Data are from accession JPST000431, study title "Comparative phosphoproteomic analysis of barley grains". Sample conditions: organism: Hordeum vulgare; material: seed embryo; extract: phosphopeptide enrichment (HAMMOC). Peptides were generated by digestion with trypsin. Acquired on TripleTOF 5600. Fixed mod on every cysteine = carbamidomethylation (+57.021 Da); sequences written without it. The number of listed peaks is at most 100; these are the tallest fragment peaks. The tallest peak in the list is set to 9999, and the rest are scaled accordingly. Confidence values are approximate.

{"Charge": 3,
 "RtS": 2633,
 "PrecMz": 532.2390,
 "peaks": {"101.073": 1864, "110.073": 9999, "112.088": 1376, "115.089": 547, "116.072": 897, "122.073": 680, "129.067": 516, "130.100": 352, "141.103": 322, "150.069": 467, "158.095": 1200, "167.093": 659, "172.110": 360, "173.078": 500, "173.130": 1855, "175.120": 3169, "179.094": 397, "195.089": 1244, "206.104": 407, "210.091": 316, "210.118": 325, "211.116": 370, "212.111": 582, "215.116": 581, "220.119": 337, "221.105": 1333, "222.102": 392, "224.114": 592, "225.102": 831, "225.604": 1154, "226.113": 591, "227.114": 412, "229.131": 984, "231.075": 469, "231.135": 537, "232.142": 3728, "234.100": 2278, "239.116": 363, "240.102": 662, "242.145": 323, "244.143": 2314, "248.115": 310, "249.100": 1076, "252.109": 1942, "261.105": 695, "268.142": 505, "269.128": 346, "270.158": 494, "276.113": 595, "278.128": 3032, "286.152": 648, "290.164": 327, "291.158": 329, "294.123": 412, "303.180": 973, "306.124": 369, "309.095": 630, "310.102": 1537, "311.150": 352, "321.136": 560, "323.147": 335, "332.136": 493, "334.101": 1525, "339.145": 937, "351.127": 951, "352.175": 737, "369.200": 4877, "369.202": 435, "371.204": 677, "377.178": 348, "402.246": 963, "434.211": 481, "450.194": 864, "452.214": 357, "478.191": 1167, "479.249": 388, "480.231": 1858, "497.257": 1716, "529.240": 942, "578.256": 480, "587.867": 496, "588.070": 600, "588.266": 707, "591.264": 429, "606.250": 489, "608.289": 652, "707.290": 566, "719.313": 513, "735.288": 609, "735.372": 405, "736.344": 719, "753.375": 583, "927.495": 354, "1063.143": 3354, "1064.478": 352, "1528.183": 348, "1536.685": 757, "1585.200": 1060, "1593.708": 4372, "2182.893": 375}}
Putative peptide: no confident match